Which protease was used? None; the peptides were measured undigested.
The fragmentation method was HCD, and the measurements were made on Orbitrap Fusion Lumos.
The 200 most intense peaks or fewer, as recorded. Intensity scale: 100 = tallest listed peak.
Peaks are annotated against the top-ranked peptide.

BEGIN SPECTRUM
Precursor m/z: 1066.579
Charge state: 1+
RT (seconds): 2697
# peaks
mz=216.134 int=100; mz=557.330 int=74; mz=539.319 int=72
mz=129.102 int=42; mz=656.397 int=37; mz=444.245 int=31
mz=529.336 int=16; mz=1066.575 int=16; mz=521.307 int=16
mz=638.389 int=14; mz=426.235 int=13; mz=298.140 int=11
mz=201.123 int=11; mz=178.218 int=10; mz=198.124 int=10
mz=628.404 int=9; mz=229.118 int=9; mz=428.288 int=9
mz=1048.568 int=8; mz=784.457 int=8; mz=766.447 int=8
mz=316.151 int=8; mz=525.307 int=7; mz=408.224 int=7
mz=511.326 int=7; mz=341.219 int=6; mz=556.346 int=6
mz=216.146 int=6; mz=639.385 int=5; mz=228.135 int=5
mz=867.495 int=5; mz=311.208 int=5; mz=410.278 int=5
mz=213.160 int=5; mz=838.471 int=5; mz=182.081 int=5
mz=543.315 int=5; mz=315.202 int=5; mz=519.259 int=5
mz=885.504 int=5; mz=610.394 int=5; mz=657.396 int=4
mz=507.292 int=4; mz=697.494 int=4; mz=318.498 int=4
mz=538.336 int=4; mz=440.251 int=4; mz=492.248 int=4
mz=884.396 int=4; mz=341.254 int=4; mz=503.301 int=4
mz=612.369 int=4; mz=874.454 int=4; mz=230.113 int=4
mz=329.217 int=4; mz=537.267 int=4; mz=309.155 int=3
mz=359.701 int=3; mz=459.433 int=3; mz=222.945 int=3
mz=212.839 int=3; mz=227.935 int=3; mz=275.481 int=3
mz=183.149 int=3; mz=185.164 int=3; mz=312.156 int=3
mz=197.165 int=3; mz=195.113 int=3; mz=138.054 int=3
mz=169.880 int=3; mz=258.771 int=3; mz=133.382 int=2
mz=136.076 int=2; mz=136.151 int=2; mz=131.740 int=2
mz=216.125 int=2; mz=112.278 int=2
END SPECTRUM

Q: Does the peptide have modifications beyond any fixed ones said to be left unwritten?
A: No reportable modification.

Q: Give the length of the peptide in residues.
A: Residue count: 9.

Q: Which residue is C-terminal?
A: Tyrosine, i.e. Y.

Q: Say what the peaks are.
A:
- 182.08: y1
- 838.47: y7
- 229.12: b2
- 316.15: b3
- 444.25: b4
- 557.33: b5
- 656.40: b6
- 784.46: b7
- 885.50: b8
- 492.25: y4-18
- 426.24: b4-18
- 539.32: b5-18
- 638.39: b6-18
- 766.45: b7-18
- 867.50: b8-18
- 201.12: a2
- 529.34: a5
- 628.40: a6
- 1048.57: precursor-18
- 1066.58: precursor
- 185.16: IV-28 internal
- 198.12: SK-18 internal
- 213.16: IV internal
- 216.13: SK internal
- 228.14: VQ internal
- 230.11: QT internal
- 311.21: SKI-18 internal
- 315.20: VSK internal
- 329.22: SKI internal
- 341.22: IVQ internal
- 341.25: KIV internal
- 428.29: VSKI internal
- 136.08: imm Y
- 657.40: b6 isotope

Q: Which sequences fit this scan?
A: EVSKIVQTY 99%